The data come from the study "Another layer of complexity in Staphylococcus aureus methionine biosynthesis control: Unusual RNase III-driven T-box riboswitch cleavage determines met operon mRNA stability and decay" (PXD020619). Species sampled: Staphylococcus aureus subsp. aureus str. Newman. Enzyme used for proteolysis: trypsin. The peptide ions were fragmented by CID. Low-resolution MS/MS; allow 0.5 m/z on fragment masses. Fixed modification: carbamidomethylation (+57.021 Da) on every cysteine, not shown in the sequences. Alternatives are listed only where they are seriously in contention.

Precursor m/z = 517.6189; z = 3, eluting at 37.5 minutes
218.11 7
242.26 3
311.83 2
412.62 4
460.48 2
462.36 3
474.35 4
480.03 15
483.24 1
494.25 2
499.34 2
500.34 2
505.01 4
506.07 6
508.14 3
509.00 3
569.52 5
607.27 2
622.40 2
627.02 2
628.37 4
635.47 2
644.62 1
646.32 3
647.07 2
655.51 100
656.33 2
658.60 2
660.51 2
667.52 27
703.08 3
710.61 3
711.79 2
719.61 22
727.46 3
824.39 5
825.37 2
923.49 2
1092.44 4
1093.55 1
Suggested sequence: IKGDTIVSDKFEAK
Posterior probability: 99%
Modifications: none; Theoretical neutral mass: 1549.8352 Da; Mass error: -0.2 ppm; Explained intensity: 79%; Bonds covered: 10 of 13; Observed mass: 1549.835 Da; Residues the ladder does not order: T5-I6, S8-D9, F11-E12
Assignments: 655.51 y12^2+, 667.52 b12^2+, 719.61 y13^2+, 480.03 y13^3+, 218.11 y2, 824.39 y7, 569.52 y10^2+, 628.37 b6, 703.08 b13^2+, 727.46 b7, 462.36 y8^2+, 242.26 b2, 646.32 y12-H2O^2+, 923.49 y8, 627.02 y11^2+, 494.25 y4, 622.40 y5, 825.37 y7 isotope